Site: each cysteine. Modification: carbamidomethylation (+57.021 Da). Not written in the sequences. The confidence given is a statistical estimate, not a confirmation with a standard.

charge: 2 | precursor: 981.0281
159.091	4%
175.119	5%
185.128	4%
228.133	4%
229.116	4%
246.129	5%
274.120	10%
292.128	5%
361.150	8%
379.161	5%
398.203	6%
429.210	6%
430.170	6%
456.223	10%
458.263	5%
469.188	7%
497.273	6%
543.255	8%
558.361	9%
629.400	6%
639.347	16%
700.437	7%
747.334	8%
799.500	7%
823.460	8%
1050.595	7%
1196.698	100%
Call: GSFSLCIPGGSVVAALANLK (prob. 0.90)
Bonds covered: 7 of 19
Precursor neutral mass: 1960.042 Da
Identified fragments: 185.128 = AL internal, 228.133 = NL internal, 274.120 = b3-H2O, 292.128 = b3, 361.150 = b4-H2O, 379.161 = b4, 398.203 = PGGSV internal, 497.273 = PGGSVV internal, 558.361 = y5, 629.400 = y6, 700.437 = y7, 799.500 = y8, 1196.698 = y13

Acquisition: Protein digestion was performed with trypsin. The mass spectrometer was Orbitrap Fusion.